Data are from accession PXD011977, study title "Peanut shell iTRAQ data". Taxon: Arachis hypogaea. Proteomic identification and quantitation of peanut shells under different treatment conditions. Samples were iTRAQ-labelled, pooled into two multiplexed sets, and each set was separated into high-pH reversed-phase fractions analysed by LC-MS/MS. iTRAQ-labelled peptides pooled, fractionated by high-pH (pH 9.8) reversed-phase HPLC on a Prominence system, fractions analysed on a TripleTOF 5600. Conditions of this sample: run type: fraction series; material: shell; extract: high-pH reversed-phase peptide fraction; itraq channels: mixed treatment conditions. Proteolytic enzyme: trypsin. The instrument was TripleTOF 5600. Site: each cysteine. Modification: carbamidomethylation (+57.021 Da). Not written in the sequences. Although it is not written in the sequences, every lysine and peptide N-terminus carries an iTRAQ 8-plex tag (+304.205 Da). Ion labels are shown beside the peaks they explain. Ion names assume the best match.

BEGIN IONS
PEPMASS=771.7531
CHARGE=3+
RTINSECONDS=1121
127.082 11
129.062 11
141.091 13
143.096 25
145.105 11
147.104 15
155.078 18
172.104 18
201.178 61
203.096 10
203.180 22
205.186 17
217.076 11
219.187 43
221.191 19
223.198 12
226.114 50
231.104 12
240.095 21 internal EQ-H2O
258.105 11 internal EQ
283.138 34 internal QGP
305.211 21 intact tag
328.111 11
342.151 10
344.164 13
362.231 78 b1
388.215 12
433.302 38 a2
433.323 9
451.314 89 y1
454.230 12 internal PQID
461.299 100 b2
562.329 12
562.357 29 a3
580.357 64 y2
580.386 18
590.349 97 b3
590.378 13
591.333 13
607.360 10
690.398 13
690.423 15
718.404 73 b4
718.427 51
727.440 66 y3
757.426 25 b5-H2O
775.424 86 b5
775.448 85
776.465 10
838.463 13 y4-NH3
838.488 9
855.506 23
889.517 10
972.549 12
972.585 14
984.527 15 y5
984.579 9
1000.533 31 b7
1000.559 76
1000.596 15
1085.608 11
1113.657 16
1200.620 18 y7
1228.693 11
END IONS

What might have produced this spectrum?
GVEQGPQIDTEQFEK 99%

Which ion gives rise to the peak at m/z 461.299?
The peak at m/z 461.299 is assigned to b2, which represents the first 2 residues (GV), charge 1+.

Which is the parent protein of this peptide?
aldehyde dehydrogenase (NAD(+)) (Ahy_B01g054897, A0A445AUI1), residues 377 to 391.

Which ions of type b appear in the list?
b1, b2, b3, b4, b5 and b7.